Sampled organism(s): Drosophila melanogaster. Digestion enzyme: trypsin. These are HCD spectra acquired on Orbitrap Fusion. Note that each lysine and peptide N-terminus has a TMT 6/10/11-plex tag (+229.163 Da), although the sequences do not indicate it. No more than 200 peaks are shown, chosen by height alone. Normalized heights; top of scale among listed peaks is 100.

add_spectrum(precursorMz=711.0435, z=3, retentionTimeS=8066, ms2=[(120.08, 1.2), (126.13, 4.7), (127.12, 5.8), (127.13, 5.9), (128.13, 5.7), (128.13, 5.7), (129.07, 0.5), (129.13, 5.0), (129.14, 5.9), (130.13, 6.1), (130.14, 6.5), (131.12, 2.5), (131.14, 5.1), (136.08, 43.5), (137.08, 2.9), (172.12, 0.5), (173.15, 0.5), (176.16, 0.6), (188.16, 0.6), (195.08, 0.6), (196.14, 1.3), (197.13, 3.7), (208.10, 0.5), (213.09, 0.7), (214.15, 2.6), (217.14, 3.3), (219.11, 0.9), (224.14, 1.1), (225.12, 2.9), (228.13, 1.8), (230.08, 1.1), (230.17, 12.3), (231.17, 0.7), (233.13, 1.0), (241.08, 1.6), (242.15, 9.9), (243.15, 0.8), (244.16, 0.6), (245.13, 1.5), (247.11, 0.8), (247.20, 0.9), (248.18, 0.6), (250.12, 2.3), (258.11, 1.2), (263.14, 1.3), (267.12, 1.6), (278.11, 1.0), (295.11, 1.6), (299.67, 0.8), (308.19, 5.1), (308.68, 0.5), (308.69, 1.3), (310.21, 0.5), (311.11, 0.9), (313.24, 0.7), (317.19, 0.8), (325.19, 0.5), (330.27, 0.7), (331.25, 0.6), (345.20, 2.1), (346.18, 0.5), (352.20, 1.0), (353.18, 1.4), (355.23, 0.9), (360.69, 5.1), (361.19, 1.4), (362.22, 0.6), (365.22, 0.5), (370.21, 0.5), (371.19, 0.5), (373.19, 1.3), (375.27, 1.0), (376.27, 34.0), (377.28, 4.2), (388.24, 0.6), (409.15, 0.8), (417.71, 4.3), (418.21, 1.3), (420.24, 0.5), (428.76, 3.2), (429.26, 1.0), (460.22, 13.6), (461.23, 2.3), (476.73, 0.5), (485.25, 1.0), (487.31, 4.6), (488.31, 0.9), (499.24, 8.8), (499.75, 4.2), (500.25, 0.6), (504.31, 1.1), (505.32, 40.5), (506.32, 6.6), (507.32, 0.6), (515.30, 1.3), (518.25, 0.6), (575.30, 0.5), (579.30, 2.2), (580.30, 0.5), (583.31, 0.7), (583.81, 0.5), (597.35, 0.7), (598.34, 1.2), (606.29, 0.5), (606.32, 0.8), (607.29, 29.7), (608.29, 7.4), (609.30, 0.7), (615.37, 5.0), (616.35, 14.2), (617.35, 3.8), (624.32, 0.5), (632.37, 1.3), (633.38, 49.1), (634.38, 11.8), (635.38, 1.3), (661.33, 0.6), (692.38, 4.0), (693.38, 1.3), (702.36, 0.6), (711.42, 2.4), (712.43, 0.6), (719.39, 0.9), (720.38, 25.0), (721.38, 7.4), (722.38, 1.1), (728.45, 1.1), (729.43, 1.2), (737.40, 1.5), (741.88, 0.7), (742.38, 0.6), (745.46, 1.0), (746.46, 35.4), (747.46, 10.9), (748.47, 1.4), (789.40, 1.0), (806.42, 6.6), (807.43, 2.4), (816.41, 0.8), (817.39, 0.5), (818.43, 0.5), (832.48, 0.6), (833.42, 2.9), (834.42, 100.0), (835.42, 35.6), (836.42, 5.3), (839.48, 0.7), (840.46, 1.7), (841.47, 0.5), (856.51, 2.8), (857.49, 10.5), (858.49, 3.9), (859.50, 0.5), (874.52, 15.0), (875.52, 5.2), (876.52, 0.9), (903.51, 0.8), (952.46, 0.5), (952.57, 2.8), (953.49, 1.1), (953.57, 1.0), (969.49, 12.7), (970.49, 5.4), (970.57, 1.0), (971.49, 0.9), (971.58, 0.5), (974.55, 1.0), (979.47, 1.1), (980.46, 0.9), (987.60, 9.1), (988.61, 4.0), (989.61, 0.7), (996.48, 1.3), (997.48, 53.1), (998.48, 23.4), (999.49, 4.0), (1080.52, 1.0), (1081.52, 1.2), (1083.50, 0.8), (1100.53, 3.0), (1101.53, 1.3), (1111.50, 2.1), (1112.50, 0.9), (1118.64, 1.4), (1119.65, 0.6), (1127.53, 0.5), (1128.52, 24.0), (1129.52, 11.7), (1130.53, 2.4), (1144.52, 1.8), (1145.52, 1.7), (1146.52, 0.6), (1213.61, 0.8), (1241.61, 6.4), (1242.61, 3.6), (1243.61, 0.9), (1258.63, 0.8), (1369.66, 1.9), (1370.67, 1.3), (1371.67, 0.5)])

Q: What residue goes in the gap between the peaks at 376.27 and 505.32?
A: The gap equals 129.05 and corresponds to glutamate (E), which has a residue mass of 129.04.

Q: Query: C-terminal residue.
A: It is lysine (K).

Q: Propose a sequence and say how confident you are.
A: DDFLNYM(ox)LQLQEK
Match confidence: firm, 99%

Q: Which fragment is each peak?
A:
376.27,y1
505.32,y2
633.38,y3
317.19,y3(2+)
746.46,y4
874.52,y5
987.60,y6
345.20,b1
460.22,b2
607.29,b3
720.38,b4
834.42,b5
997.48,b6
1144.52,b7
487.31,y2-18
615.37,y3-18
616.35,y3-17
308.19,y3-18(2+)
308.68,y3-17(2+)
728.45,y4-18
729.43,y4-17
365.22,y4-17(2+)
856.51,y5-18
857.49,y5-17
428.76,y5-18(2+)
970.57,y6-17
702.36,b4-18
816.41,b5-18
817.39,b5-17
979.47,b6-18
980.46,b6-17
1080.52,b7-64
579.30,a3
692.38,a4
806.42,a5
969.49,a6
214.15,int. LQ-28
228.13,int. LN
242.15,int. LQ
250.12,int. NY-28
258.11,int. QE
278.11,int. NY
311.11,int. YM(ox)
353.18,int. LQE-18
355.23,int. LQL
370.21,int. QLQ
371.19,int. LQE
120.08,imm(F)
136.08,imm(Y)
230.17,intact tag
126.13,reporter
127.12,reporter
127.13,reporter
128.13,reporter
128.13,reporter
129.13,reporter
129.14,reporter
130.13,reporter
130.14,reporter
131.14,reporter
137.08,imm(Y)+i
231.17,intact tag+i
243.15,int. LQ+i
308.69,y3-18(2+)+i
377.28,y1+i
429.26,y5-18(2+)+i
461.23,b2+i
488.31,y2-18+i
506.32,y2+i
507.32,y2+2i
580.30,a3+i
608.29,b3+i
609.30,b3+2i
617.35,y3-17+i
634.38,y3+i
635.38,y3+2i
693.38,a4+i
721.38,b4+i
722.38,b4+2i
747.46,y4+i
748.47,y4+2i
807.43,a5+i
835.42,b5+i
836.42,b5+2i
858.49,y5-17+i
859.50,y5-17+2i
875.52,y5+i
876.52,y5+2i
970.49,a6+i
971.49,a6+2i
971.58,y6-17+i
988.61,y6+i
989.61,y6+2i
998.48,b6+i
999.49,b6+2i
1081.52,b7-64+i
1145.52,b7+i
1146.52,b7+2i

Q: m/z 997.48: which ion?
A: It is b6 at m/z 997.48: the first 6 residues (DDFLNY), charge 1+.

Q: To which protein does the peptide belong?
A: Probable cytochrome P450 28d1 (Cyp28d1, Q9VMT5), residues 276 to 288; it is shared, with other genes numbering 1.

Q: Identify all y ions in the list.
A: y1, y2, y3, y4, y5 and y6.

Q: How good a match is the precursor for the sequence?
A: The theoretical m/z is 711.0430, which gives an error of +0.6 ppm.